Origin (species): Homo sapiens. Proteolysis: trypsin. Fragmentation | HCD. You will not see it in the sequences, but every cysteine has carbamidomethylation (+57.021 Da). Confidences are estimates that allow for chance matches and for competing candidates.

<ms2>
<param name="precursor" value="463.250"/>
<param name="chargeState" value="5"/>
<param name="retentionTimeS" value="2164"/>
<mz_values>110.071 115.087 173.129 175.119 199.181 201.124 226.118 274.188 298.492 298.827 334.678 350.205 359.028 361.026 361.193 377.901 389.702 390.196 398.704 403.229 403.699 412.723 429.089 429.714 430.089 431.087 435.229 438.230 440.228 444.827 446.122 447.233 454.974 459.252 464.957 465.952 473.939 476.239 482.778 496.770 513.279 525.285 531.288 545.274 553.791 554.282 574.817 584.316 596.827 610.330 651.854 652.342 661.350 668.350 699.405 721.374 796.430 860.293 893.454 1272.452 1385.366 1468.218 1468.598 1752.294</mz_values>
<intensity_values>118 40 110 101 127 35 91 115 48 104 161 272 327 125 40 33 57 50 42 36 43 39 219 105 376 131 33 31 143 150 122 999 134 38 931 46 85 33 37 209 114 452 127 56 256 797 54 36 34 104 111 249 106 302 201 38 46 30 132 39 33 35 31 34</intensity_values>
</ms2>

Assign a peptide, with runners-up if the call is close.
RLQNAHTGLDLTVPQHQEVR
Confidence: confident, 99%

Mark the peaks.
y1 at 175.119 | y2 at 274.188 | y3 at 403.229 | y4 at 531.288 | y5 at 668.350 | y5^2 at 334.678 | y6^2 at 398.704 | y7 at 893.454 | y7^2 at 447.233 | y7^3 at 298.492 | y8^2 at 496.770 | y11^2 at 661.350 | b10^2 at 553.791 | b11^2 at 610.330 | y4-H2O at 513.279 | y6-H2O^2 at 389.702 | y6-NH3^2 at 390.196 | y7-H2O^2 at 438.230 | b10-NH3^2 at 545.274 | b12-H2O^2 at 651.854 | b12-NH3^2 at 652.342 | Imm-H at 110.071